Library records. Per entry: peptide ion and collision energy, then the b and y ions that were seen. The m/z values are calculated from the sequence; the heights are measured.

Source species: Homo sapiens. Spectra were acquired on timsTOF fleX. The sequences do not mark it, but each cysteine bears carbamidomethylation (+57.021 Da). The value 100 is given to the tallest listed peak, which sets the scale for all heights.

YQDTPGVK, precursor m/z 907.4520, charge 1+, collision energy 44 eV
400.255	100	y4
407.156	42	b3
501.303	61	y5
605.257	57	b5
616.330	40	y6
662.278	18	b6
761.346	36	b7

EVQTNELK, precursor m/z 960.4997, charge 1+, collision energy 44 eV
357.177	100	b3
458.225	79	b4
503.282	38	y4
604.330	10	y5
701.310	55	b6
732.389	43	y6
814.394	76	b7

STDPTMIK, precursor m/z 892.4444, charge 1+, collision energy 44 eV
391.237	100	y3
502.214	61	b5
589.338	97	y5
633.255	64	b6
704.365	30	y6
746.339	52	b7
805.412	92	y7

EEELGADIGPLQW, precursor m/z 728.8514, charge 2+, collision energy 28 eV
543.293	45	y4
600.314	95	y5
744.305	86	b7
857.389	80	b8
914.410	100	b9

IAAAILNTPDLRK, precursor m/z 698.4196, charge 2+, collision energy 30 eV
256.166	21	b3
327.203	68	b4
416.298	7	y3
440.287	55	b5
553.371	44	b6
628.378	35	y5
729.425	45	y6
768.461	44	b8
843.468	100	y7
956.552	50	y8
1069.636	69	y9
1140.674	27	y10
1211.711	40	y11
1282.748	42	y12

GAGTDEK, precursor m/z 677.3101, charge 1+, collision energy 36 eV
276.155	100	y2
391.182	62	y3
492.230	55	y4
531.205	85	b6
549.251	50	y5

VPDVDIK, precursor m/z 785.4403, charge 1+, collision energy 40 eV
260.197	48	y2
312.155	63	b3
375.224	85	y3
411.224	76	b4
474.292	88	y4
526.251	68	b5
589.319	100	y5
639.335	64	b6
686.372	60	y6

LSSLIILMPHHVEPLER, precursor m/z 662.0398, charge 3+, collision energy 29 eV
401.239	41	b4
440.238	59	y7 2+
508.767	47	y8 2+
514.298	22	y4
514.324	84	b5
553.326	32	b10 2+
557.294	100	y9 2+
622.814	43	y10 2+
627.408	21	b6
643.341	7	y5
679.356	64	y11 2+
735.898	99	y12 2+
735.911	74	b13 2+
740.492	15	b7
742.409	24	y6
792.440	76	y13 2+
848.982	26	y14 2+
871.532	20	b8
879.468	7	y7
892.498	32	y15 2+
936.014	51	y16 2+
1016.527	18	y8
1105.644	24	b10
1113.580	22	y9
1357.704	9	y11